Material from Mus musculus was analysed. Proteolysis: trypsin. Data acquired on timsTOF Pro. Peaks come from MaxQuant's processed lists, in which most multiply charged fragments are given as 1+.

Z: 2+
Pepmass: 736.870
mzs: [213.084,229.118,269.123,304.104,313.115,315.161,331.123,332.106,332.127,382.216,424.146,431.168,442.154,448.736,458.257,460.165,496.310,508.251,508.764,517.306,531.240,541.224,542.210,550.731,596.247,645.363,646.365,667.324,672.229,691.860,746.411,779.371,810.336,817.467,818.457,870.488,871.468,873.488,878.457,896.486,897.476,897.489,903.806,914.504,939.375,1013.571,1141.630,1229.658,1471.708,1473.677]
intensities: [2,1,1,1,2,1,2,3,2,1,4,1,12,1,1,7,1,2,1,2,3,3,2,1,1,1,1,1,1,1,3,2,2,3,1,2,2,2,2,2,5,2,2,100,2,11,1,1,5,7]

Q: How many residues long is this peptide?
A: 13 residues long.

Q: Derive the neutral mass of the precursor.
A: That works out to 1471.725 Da: (m/z − 1.00728) × 2.

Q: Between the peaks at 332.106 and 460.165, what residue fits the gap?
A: The gap is 128.059, which matches glutamine (Q), residue mass 128.059.

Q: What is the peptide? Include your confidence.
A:
  EDSQVPATQTLQR, probability 0.99

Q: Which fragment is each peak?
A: y8 914.504; b4-H2O 442.154; y9 1013.571; b4 460.165; y8-NH3 897.476; b5-H2O 541.224; y6 746.411; b3 332.106; y4 517.306; int DSQ-H2O 313.115; b5-NH3 542.210; y8-H2O 896.486; int DSQ 331.123; y10 1141.630; y5 645.363

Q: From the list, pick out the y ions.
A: y4, y5, y6, y8, y9 and y10.

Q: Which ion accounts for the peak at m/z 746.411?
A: m/z 746.411 represents y6, namely the last 6 residues (TQTLQR), charge 1+.

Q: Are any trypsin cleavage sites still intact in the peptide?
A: No missed cleavages.

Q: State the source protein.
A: A-kinase anchor protein 12 (Akap12, Q9WTQ5), residues 1031 to 1043.